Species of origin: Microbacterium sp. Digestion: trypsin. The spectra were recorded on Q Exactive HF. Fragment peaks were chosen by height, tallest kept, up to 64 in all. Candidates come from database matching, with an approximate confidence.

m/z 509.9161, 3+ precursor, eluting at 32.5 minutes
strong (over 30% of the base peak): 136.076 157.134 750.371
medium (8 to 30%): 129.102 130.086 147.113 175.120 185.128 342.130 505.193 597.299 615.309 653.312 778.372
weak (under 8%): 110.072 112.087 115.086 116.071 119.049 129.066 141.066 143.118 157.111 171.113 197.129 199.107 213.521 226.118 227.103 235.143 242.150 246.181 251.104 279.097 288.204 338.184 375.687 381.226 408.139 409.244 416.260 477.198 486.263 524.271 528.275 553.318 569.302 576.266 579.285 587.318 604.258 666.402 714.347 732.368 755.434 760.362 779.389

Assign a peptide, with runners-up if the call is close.
EIRESYPEDYVK
Estimated confidence: high, 99%

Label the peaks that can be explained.
136.08 is Imm-Y, 750.37 is y6, 129.10 is y1-H2O, 597.30 is b5-H2O, 615.31 is b5, 342.13 is internal PED, 505.19 is internal YPED, 147.11 is y1, 778.37 is b6, 130.09 is y1-NH3, 653.31 is y5, 524.27 is y4, 477.20 is internal ESYP, 199.11 is internal PE-CO, 587.32 is a5, 227.10 is internal PE, 409.24 is y3, 246.18 is y2, 408.14 is internal EDY, 760.36 is b6-H2O, 279.10 is internal DY, 604.26 is internal PEDYV, 381.23 is b3-H2O, 112.09 is Imm-R-NH3, 251.10 is internal SY, 375.69 is y6²⁺, 486.26 is internal IRES, 528.28 is b4

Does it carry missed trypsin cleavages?
1, on the C-terminal side of R3.

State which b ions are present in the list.
b4, b5 and b6.